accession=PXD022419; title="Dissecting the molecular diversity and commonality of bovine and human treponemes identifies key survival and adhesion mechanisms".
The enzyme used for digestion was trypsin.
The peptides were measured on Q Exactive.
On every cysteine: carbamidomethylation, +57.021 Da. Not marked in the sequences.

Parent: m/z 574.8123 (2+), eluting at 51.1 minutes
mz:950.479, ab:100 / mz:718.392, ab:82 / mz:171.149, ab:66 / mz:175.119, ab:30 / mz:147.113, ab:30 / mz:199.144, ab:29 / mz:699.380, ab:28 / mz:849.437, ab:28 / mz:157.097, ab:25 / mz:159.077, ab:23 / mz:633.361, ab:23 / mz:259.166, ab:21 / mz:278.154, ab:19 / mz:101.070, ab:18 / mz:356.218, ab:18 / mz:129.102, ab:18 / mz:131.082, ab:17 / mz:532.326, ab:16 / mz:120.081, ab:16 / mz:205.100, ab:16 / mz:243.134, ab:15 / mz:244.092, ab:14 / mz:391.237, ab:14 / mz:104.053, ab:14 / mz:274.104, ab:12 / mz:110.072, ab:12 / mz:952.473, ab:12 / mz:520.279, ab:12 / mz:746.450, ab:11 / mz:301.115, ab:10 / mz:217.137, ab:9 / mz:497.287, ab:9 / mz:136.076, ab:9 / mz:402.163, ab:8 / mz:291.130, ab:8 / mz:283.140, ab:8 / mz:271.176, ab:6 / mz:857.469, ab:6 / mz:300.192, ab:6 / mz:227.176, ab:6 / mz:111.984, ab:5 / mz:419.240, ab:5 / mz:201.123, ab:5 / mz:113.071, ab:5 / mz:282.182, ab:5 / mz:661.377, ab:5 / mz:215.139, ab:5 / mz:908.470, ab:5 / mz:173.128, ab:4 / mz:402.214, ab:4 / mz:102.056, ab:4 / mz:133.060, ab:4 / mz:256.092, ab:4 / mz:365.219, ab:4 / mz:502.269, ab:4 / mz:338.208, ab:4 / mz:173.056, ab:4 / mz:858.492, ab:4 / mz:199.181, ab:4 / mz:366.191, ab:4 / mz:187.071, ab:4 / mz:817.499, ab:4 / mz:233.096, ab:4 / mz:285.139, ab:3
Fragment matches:
175.119  y1 +R
419.240  y3 +ML
532.326  y4 +L
661.377  y5 +E
718.392  y6 +G
849.437  y7 +M
950.479  y8 +T
199.144  b2 +VV
300.192  b3 +T
271.176  y2-NH3
402.214  y3-NH3
282.182  b3-H2O
171.149  a2
173.128  int VT-CO
187.071  int GE
201.123  int VT
205.100  int TM-CO
215.139  int EL-CO
233.096  int TM
243.134  int EL
102.056  immonium E
104.053  immonium M
Rank 1: VVTMGELMLR
Reliability: near certain, 99%
Formula: C49H89N13O14S2
Monoisotopic mass: 1147.6093 Da
Cleavages seen: 7 of 9
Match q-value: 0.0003
Measured neutral mass: 1147.610 Da
Looks chimeric with: TGDQILELMK (2+), giving y1 147.113, b2 159.077, b3 274.104, y2 278.154, y3 391.237, b4 402.163, y4 520.279, y5 633.361, y6 746.450